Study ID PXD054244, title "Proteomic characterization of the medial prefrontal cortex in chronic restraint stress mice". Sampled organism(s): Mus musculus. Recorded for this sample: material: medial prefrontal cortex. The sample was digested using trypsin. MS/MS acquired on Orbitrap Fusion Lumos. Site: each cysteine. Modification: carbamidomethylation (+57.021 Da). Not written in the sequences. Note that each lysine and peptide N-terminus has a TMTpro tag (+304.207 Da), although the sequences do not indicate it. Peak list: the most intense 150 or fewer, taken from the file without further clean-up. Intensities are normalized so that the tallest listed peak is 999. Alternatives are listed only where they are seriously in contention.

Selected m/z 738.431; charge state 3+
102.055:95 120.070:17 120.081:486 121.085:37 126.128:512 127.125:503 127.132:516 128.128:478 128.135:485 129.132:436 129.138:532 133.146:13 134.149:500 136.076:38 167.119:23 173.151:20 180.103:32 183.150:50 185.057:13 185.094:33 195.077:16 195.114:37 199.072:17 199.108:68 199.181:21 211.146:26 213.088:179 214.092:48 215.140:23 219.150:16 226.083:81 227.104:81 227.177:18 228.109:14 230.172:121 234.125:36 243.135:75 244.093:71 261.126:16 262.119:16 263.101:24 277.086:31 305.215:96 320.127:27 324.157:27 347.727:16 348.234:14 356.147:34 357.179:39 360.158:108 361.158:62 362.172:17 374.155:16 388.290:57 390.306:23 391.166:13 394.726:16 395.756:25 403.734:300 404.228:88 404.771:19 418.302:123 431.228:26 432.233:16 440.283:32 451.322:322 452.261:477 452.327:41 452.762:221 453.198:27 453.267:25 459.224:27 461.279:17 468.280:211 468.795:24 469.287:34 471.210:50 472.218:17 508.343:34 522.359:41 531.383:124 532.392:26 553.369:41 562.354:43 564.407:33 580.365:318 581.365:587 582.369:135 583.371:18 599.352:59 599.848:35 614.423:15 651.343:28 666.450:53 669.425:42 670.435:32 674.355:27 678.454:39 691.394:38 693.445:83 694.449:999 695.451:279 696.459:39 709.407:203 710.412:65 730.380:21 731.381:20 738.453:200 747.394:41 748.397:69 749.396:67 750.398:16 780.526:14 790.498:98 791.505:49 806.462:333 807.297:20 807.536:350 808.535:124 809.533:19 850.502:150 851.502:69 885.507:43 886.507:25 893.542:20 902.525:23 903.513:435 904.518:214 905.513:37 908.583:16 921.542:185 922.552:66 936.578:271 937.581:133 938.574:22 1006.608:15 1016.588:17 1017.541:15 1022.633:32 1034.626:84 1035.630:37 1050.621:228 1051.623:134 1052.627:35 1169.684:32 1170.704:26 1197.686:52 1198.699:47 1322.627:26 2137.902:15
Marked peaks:
m/z 102.06: imm E
m/z 120.08: imm F
m/z 121.09: imm F isotope
m/z 126.13: reporter
m/z 127.13: reporter
m/z 127.13: reporter
m/z 128.13: reporter
m/z 128.14: reporter
m/z 129.13: reporter
m/z 129.14: reporter
m/z 133.15: reporter
m/z 134.15: reporter
m/z 136.08: imm Y
m/z 167.12: int. PP-28
m/z 183.15: int. IP-28
m/z 195.11: int. PP
m/z 199.11: int. PE-28
m/z 199.18: int. LI-28
m/z 211.15: int. IP
m/z 215.14: int. IE-28
m/z 226.08: int. EN-18
m/z 227.10: int. PE
m/z 227.18: int. LI
m/z 228.11: int. PE isotope
m/z 234.13: int. NF-28
m/z 243.14: int. IE
m/z 244.09: int. EN
m/z 262.12: int. NF
m/z 305.22: whole tag
m/z 324.16: int. PPE
m/z 356.15: int. PEE
m/z 357.18: int. IEN
m/z 391.17: int. ENF
m/z 394.73: y4-18^2
m/z 403.73: y4^2
m/z 440.28: a1
m/z 451.32: y1
m/z 452.26: y5^2
m/z 452.33: y1 isotope
m/z 452.76: y5^2 isotope
m/z 453.20: int. PPEE
m/z 453.27: y5^2 2nd isotope
m/z 468.28: b1
m/z 469.29: b1 isotope
m/z 553.37: a2
m/z 562.35: y2-18
m/z 580.37: y2
m/z 581.37: b2
m/z 582.37: b2 isotope
m/z 583.37: b2 2nd isotope
m/z 666.45: a3
m/z 691.39: y3-18
m/z 694.45: b3
m/z 695.45: b3 isotope
m/z 696.46: b3 2nd isotope
m/z 709.41: y3
m/z 710.41: y3 isotope
m/z 806.46: y4
m/z 807.54: b4
m/z 808.54: b4 isotope
m/z 809.53: b4 2nd isotope
m/z 885.51: y5-18
m/z 886.51: y5-18 isotope
m/z 903.51: y5
m/z 904.52: y5 isotope
m/z 905.51: y5 2nd isotope
m/z 908.58: a5
m/z 936.58: b5
m/z 937.58: b5 isotope
m/z 1050.62: b6
m/z 1051.62: b6 isotope
m/z 1052.63: b6 2nd isotope
m/z 1197.69: b7
m/z 1198.70: b7 isotope
Proposed peptides:
1) YLIIENFIPPEEK | 99%
Mods: only the fixed ones; Theoretical neutral mass: 2212.2641 Da; Matched intensity: 79%; Backbone bonds with an ion: 12 of 12; Protein: Kinesin-like protein KIF3C (Kif3c, O35066); Protein positions: 633-645; Taxon: Mus musculus; Precursor neutral mass: 2212.271 Da; Order taken from the database: none